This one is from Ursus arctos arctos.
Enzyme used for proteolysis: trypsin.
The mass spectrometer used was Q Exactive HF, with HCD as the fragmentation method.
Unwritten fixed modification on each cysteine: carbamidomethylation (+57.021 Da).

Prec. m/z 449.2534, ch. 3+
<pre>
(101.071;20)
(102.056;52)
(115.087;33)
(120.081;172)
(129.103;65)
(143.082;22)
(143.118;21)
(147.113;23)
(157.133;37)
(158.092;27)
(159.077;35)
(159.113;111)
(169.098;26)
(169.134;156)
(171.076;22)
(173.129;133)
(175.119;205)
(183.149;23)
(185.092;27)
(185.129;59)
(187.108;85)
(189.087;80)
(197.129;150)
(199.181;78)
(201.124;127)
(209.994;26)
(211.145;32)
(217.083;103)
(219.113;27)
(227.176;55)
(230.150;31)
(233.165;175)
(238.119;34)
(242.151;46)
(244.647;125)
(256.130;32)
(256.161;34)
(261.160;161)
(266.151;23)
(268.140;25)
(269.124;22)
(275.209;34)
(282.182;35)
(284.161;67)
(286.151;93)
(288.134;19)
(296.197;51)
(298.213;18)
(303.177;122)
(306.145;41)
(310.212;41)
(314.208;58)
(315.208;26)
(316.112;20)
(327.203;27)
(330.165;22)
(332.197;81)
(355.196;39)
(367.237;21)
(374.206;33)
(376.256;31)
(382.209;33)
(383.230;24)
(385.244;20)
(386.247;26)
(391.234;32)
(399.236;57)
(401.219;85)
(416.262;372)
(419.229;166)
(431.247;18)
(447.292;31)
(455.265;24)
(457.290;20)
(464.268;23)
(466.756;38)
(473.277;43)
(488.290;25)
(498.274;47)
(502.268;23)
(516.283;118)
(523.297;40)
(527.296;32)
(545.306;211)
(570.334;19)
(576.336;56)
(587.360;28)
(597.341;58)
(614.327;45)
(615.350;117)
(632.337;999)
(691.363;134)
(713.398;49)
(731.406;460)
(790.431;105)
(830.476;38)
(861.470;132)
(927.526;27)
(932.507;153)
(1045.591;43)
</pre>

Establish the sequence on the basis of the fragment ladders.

With a charge of 3+, the precursor at m/z 449.2534 amounts to 1344.738 Da as a neutral molecule.

y ions read from the C-terminal end; the starting point is water plus a proton (19.018):
y1 175.119: +156.101 = R
y2 303.177: +128.058 = Q
y3 416.262: +113.085 = L/I
y4 545.306: +129.044 = E
y5 632.337: +87.031 = S
y6 731.406: +99.069 = V
y7 830.476: +99.070 = V
y8 927.526: +97.050 = P
Gap from the last y ion to MH+: 418.22 = an unread stretch

For the b series, read from the N-terminus and start from a proton (1.007):
b2 261.160: +260.153 = possibly F + L/I (order not shown)
b3 332.197: +71.037 = A
b4 419.229: +87.032 = S
b5 516.283: +97.054 = P
b6 615.350: +99.067 = V

The steps fix [gap 260.153]ASPVVSELQR, where a mass stands for residues that they leave open. L = Leu or Ile.

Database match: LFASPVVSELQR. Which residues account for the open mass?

- LF: calculated 260.152, observed 260.153
The peptide's calculated mass is 1344.740 Da.

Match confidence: almost certain
What each peak is: 175.119 y1 | 303.177 y2 | 416.262 y3 | 545.306 y4 | 632.337 y5 | 731.406 y6 | 830.476 y7 | 927.526 y8 | 464.268 y8^2 | 261.160 b2 | 332.197 b3 | 419.229 b4 | 516.283 b5 | 615.350 b6 | 158.092 y1-NH3 | 286.151 y2-NH3 | 399.236 y3-NH3 | 527.296 y4-H2O | 614.327 y5-H2O | 713.398 y6-H2O | 455.265 y8-H2O^2 | 401.219 b4-H2O | 498.274 b5-H2O | 597.341 b6-H2O | 233.165 a2 | 391.234 a4 | 488.290 a5 | 587.360 a6 | 159.077 internal AS | 169.134 internal PV-CO | 185.092 internal SP | 189.087 internal SE-CO | 197.129 internal PV | 217.083 internal SE | 219.113 internal FA | 238.119 internal ASP-H2O | 242.151 internal LQ | 256.130 internal ASP | 266.151 internal SPV-H2O | 284.161 internal SPV | 288.134 internal FAS-H2O | 296.197 internal PVV | 306.145 internal FAS | 330.165 internal SEL | 355.196 internal ASPV | 383.230 internal SPVV | 101.071 Imm-Q | 102.056 Imm-E | 120.081 Imm-F
Apparently also in the isolation window: VSLLAAVDEATKK (3+), giving 147.113 y1 | 187.108 b2 | 275.209 y2 | 376.256 y3 | 447.292 y4 | 576.336 y5 | 691.363 y6 | 790.431 y7 | 861.470 y8 | 932.507 y9 | 1045.591 y10